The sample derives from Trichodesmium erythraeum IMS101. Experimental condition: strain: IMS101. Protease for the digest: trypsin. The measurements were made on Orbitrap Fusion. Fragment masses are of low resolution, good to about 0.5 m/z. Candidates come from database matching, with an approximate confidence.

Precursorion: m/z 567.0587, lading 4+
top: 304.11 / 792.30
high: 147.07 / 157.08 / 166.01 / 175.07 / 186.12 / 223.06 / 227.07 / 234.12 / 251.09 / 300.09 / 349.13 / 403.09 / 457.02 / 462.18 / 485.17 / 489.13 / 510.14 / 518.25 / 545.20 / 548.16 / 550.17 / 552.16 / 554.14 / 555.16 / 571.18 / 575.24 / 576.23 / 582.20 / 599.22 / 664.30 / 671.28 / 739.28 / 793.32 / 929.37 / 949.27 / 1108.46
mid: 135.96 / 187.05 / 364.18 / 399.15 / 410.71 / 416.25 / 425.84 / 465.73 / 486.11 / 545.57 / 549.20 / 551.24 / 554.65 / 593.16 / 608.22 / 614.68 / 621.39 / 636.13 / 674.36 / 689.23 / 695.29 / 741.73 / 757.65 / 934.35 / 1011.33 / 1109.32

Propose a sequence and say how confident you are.
- IHPNHIIVIEGLHPLYDER (0.99)

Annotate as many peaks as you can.
135.96 [immonium Y] | 157.08 [y1-H2O] | 175.07 [y1] | 223.06 [a2] | 251.09 [b2] | 300.09 [b5++] | 304.11 [y2] | 462.18 [b4] | 550.17 [y9++] | 582.20 [y4] | 599.22 [b5] | 614.68 [y10++] | 671.28 [y11++] | 695.29 [y5] | 792.30 [y6] | 793.32 [y6 iso1] | 929.37 [y7]

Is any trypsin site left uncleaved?
There are none.

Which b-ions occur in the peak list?
b2, b4 and b5.

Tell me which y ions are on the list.
y1, y2, y4, y5, y6, y7, y9, y10 and y11.